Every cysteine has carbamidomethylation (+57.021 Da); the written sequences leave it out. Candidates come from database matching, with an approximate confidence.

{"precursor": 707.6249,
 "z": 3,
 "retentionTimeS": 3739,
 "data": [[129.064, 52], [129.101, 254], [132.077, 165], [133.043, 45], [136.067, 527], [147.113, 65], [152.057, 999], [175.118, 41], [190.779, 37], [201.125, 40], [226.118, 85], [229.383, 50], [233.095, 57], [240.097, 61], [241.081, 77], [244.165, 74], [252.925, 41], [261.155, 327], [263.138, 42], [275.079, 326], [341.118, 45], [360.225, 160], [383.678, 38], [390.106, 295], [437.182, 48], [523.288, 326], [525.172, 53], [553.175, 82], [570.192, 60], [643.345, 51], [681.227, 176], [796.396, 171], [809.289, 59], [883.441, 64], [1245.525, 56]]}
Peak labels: 129.101 -> y1-H2O; 133.043 -> imm(C(cam)); 147.113 -> y1; 261.155 -> y2; 263.138 -> internal YV; 275.079 -> b2; 360.225 -> y3; 390.106 -> b3; 437.182 -> internal CIY; 523.288 -> y4; 525.172 -> a4; 553.175 -> b4; 681.227 -> b5; 796.396 -> y6; 809.289 -> b6; 883.441 -> y7
Best candidate: NCDYQQEADNSCIYVNK
Match probability: 99%
Alternative assignments: n/a
Elemental formula: C86H129N25O34S2
Calculated mass: 2119.8575 Da
Mass error: -2.2 ppm
Intensity explained: 49%
Bonds covered: 11 of 16
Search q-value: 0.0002

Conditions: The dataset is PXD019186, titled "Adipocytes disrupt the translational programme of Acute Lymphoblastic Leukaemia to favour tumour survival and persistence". Species of origin: Homo sapiens. The study asks how bone marrow adipocytes change the signalling of acute lymphoblastic leukaemia cells. Nalm-6 cells were co-cultured with 3T3-L1 adipocytes or pre-adipocytes for 24 or 72 h, then profiled by label-free phosphoproteomics. There were two biological replicates per condition, each injected twice. Experimental condition: strain: Nalm-6; material: leukaemia cells isolated from co-culture; health: acute lymphoblastic leukaemia; medium: RPMI 1640 with 10% FBS; extract: phosphopeptides (TiO2 enrichment). Digestion protease: trypsin. Acquisition instrument: Q Exactive.